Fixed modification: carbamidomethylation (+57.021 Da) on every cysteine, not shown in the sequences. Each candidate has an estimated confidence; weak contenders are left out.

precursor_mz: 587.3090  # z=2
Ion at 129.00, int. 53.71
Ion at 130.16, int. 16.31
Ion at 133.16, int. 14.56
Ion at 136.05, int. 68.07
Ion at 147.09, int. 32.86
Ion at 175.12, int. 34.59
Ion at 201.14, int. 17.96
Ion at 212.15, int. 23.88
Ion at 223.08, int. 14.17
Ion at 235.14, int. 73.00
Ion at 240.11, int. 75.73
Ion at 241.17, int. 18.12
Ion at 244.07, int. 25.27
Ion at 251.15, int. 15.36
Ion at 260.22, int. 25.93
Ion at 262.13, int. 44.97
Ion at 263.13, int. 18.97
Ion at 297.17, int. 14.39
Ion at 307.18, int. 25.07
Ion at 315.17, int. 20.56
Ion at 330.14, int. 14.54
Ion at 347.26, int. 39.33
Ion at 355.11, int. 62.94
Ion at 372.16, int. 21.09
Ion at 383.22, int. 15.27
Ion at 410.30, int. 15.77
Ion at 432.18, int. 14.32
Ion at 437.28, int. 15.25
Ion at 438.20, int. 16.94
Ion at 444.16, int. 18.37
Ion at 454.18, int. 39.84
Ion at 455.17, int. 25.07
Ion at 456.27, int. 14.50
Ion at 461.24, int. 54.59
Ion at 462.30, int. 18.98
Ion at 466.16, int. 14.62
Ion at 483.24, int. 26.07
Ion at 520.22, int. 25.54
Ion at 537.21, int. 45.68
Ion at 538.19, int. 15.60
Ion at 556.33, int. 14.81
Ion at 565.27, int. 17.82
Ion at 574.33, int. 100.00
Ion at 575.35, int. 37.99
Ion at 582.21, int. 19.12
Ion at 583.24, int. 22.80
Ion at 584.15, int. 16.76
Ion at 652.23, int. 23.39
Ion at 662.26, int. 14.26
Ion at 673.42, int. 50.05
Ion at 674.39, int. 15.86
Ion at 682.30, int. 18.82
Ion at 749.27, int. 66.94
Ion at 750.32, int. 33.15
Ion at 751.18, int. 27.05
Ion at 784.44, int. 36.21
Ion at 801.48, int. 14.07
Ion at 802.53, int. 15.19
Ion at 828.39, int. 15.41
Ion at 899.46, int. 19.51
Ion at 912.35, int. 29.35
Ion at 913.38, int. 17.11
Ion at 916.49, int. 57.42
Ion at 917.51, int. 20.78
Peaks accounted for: 129.00: y_1-H2O, 147.09: y_1, 240.11: b_2-H2O, 260.22: y_2, 330.14: y_3-NH3, 347.26: y_3, 355.11: b_3-H2O, 461.24: y_4, 462.30: y_4 isotope, 483.24: b_4-H2O, 556.33: y_5-H2O, 574.33: y_5, 575.35: y_5 isotope, 582.21: b_5-H2O, 583.24: b_5-NH3, 673.42: y_6, 674.39: y_6 isotope, 801.48: y_7, 899.46: y_8-NH3, 916.49: y_8, 917.51: y_8 isotope
Possible sequences:
1. EQDQVLNSLK (near certain)
PTMs: none
Calculated mass: 1172.6037 Da
Precursor mass error: -0.2 ppm
Explained intensity: 42%
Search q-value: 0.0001
Order taken from the database: E1-Q2

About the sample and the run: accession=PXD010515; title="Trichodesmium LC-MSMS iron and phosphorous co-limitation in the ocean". Sample from Trichodesmium erythraeum IMS101. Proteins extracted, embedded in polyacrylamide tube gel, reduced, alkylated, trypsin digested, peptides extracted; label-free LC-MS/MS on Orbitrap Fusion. Sample details: strain: IMS101. enzyme=trypsin. The peptides were measured on Orbitrap Fusion. Low-resolution MS/MS; allow 0.5 m/z on fragment masses.